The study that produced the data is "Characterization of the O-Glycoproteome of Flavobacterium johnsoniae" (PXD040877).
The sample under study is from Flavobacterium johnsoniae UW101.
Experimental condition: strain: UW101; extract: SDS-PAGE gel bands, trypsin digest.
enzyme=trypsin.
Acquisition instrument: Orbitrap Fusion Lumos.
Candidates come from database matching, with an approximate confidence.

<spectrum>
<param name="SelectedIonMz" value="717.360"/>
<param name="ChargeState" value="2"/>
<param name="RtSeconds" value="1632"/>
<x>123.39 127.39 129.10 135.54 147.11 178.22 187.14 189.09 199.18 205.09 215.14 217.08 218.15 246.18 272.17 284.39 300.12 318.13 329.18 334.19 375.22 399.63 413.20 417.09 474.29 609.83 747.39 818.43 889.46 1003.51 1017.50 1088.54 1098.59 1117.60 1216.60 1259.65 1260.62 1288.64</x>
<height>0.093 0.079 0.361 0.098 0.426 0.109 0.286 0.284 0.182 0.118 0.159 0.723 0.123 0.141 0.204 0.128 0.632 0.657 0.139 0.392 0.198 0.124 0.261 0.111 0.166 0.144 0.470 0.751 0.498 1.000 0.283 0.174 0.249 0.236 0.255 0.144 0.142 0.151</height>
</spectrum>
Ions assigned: {"147.11": "y1+ +K", "246.18": "y2+ +V", "375.22": "y3+ +E", "474.29": "y4+ +V", "747.39": "y7+ +SAD", "818.43": "y8+ +A", "889.46": "y9+ +A", "1003.51": "y10+ +N", "217.08": "b2+ +SE", "318.13": "b3+ +T", "129.10": "y1-H2O+", "300.12": "b3-H2O+", "413.20": "b4-H2O+", "189.09": "a2+", "187.14": "internal TI-CO", "215.14": "internal TI", "329.18": "internal TIN"}
Shortlist:
* SETINAASADVEVK, almost certain
Mods: none
Elemental formula: C59H100N16O25
Theoretical neutral mass: 1432.7046 Da
Bond coverage: 10 of 13
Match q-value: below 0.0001
From protein: Hypothetical lipoprotein (Fjoh_1347, A5FK88)
Taxon: Flavobacterium johnsoniae
Observed mass: 1432.705 Da
Stretches of unproven order: S1-E2, S8-D10